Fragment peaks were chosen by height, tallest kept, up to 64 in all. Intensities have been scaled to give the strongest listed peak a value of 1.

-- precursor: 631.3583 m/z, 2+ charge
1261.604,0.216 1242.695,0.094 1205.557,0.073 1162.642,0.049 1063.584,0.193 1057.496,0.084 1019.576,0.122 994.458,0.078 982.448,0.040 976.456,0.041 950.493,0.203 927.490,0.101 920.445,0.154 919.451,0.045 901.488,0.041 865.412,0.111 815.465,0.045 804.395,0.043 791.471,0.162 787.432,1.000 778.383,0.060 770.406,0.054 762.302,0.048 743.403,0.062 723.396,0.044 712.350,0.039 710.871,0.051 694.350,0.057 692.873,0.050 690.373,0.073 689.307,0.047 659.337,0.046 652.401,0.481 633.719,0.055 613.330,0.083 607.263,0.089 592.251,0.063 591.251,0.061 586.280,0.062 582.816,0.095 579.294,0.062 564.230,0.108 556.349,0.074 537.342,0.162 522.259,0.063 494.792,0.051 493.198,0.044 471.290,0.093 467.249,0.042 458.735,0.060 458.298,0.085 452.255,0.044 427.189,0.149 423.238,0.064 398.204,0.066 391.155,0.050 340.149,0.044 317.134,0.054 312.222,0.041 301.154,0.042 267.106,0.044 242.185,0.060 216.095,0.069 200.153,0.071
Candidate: VVLYPSNQTLK
How sure: 0.99
Modifications: none | Chemical formula: C58H96N14O17 | Monoisotopic mass: 1260.7078 Da | Matched intensity: 29% | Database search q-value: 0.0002 | Protein's organism: Mus musculus | Observed mass: 1260.702 Da
Peaks accounted for:
690.373  y6
787.432  y7
950.493  y8
1063.584  y9
1162.642  y10
312.222  b3
901.488  b8
242.185  y2-H2O
471.290  y4-H2O
770.406  y7-NH3

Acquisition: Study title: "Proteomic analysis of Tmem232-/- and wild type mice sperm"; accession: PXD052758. The analysed material came from Mus musculus. The peptides result from digestion with trypsin. The mass spectrometer used for acquisition was timsTOF Pro. Fragment m/z values are singly charged equivalents where a charge could be assigned, and as recorded otherwise.